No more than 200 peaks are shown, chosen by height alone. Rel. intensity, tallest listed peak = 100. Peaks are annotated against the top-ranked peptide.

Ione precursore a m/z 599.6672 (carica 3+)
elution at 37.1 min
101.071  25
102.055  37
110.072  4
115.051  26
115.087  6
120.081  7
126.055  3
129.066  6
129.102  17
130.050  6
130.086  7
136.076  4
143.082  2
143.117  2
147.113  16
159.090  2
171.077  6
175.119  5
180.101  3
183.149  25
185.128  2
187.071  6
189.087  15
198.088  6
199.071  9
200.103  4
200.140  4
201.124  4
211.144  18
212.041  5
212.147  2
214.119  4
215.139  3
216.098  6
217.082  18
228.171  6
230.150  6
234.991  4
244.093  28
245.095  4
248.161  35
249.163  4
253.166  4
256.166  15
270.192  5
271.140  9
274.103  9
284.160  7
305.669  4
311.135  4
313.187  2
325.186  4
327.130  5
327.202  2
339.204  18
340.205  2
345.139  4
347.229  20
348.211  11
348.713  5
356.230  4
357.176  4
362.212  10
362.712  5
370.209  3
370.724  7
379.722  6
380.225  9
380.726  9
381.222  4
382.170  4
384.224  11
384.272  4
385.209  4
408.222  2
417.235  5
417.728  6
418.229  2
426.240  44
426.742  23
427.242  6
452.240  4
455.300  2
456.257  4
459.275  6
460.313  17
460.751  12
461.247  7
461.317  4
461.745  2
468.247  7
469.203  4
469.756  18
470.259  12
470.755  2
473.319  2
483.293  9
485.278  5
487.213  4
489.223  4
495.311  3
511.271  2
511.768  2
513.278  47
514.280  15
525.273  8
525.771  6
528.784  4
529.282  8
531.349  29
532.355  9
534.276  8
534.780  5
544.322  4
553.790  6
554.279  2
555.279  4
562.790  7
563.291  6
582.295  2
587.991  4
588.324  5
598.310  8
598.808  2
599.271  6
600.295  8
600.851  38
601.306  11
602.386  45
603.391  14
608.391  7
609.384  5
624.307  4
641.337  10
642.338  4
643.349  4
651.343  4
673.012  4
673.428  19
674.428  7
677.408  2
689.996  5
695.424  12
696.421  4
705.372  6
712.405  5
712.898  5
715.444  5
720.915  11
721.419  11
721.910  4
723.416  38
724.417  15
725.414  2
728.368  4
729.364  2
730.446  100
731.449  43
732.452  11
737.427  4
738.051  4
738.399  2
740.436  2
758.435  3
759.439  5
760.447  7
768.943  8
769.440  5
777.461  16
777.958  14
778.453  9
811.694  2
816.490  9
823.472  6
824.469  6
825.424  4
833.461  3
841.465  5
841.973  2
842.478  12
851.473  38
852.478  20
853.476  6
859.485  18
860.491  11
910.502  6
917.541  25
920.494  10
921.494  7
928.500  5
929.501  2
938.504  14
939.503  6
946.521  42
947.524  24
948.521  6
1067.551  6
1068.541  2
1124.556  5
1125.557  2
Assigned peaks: y1 at 147.113 | y2 at 248.161 | y3 at 347.229 | y4 at 460.313 | y5 at 531.349 | y6 at 602.386 | y7 at 673.428 | y8 at 730.446 | y9 at 859.485 | y10 at 946.521 | y14(2+) at 720.915 | y15(2+) at 777.461 | b2 at 115.051 | b3 at 244.093 | b4 at 357.176 | b5 at 513.278 | b6(2+) at 305.669 | b7 at 723.416 | b7(2+) at 362.212 | b8 at 851.473 | b8(2+) at 426.240 | b9 at 938.504 | b9(2+) at 469.756 | b10 at 1067.551 | b10(2+) at 534.276 | b11 at 1124.556 | b11(2+) at 562.790 | y1-18 at 129.102 | y1-17 at 130.086 | y2-18 at 230.150 | y10-18 at 928.500 | y11-18(2+) at 528.784 | y11-17(2+) at 529.282 | y14-17(2+) at 712.405 | y15-17(2+) at 768.943 | b8-18 at 833.461 | b8-18(2+) at 417.235 | b8-17(2+) at 417.728 | b9-18 at 920.494 | b9-18(2+) at 460.751 | b10-18(2+) at 525.273 | b11-18(2+) at 553.790 | b11-17(2+) at 554.279 | a3 at 216.098 | a7 at 695.424 | int AA-28 at 115.087 | int GA at 129.066 | int AA at 143.082 | int PL-28 at 183.149 | int AL at 185.128 | int GE at 187.071 | int SE-28 at 189.087 | int SE-18 at 199.071 | int GAA at 200.103 | int VT at 201.124 | int PL at 211.144 | int AAA at 214.119 | int SE at 217.082 | int AAL at 256.166 | int LR at 270.192 | int GAAA at 271.140 | int SEG at 274.103 | int QSE-18 at 327.130 | int AAAL at 327.202 | int PLQ at 339.204 | int QSE at 345.139 | int GELR at 456.257 | int PLQSE at 555.279 | immonium Q at 101.071 | immonium E at 102.055 | int PL 13C at 212.147 | b3 13C at 245.095 | y2 13C at 249.163 | int PLQ 13C at 340.205 | b7(2+) 13C at 362.712 | b8-17(2+) 13C at 418.229 | b8(2+) 13C at 426.742 | b8(2+) 13C2 at 427.242 | y4 13C at 461.317 | b9(2+) 13C at 470.259 | b5 13C at 514.280 | b10-18(2+) 13C at 525.771 | y5 13C at 532.355 | b10(2+) 13C at 534.780 | b11(2+) 13C at 563.291 | y6 13C at 603.391 | y7 13C at 674.428 | a7 13C at 696.421 | y14(2+) 13C at 721.419 | b7 13C at 724.417 | b7 13C2 at 725.414 | y8 13C at 731.449 | y8 13C2 at 732.452 | y15-17(2+) 13C at 769.440 | y15(2+) 13C at 777.958 | y15(2+) 13C2 at 778.453 | b8 13C at 852.478 | b8 13C2 at 853.476 | y9 13C at 860.491 | b9-18 13C at 921.494 | y10-18 13C at 929.501 | b9 13C at 939.503 | y10 13C at 947.524 | y10 13C2 at 948.521 | b11 13C at 1125.557
Sequence: GGELRPLQSEGAAALVTK (very strong, 99%)
PTMs: none
Elemental formula: C77H133N23O26
Calculated mass: 1795.9792 Da
Precursor mass error: +0.3 ppm
Share of listed intensity explained: 73%
Backbone bonds with an ion: 16 of 17
Protein match: Prolyl hydroxylase EGLN2 (EGLN2, Q96KS0)
Order taken from the database: none

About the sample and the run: Origin (species): Homo sapiens. Sample details: strain: HEK293T; medium: DMEM with 10% fetal calf serum and 2 mM glutamine; method: Q Exactive, HCD, label-free. Fragmentation mode: HCD.